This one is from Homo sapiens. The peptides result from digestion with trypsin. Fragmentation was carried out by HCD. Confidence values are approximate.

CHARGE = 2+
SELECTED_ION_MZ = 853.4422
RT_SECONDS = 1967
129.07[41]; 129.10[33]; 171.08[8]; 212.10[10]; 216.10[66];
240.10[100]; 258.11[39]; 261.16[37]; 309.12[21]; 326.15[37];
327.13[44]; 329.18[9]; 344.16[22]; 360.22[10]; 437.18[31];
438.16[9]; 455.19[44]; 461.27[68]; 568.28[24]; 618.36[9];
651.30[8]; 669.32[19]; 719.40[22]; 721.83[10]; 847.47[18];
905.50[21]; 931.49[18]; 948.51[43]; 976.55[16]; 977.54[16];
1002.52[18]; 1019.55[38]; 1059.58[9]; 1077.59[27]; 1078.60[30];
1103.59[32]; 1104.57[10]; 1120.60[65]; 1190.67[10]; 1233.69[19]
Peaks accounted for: 261.16 [y2] | 360.22 [y3] | 461.27 [y4] | 618.36 [y5] | 719.40 [y6] | 847.47 [y7] | 948.51 [y8] | 1019.55 [y9] | 1120.60 [y10] | 1233.69 [y11] | 258.11 [b2] | 129.10 [y1-H2O] | 931.49 [y8-NH3] | 1002.52 [y9-NH3] | 240.10 [b2-H2O] | 327.13 [b3-H2O] | 455.19 [b4-H2O] | 568.28 [b5-H2O] | 669.32 [b6-H2O] | 216.10 [internal-QS] | 326.15 [internal-QSQ-H2O] | 329.18 [internal-SQL] | 344.16 [internal-QSQ]
Candidates:
#1 EQSQLTATQTR(cit)TVNK, very likely
#2 EQSQLTATQ(deam)TRTVNK, long shot
#3 EQSQLTATQTRTVN(deam)K, long shot
PTMs: citrullination on R11 | Molecular formula: C69H120N22O28 | Calculated mass: 1704.8642 Da | Source protein: Pre-mRNA-processing-splicing factor 8 (PRPF8, Q6P2Q9) | Protein's organism: Homo sapiens | Neutral mass: 1704.870 Da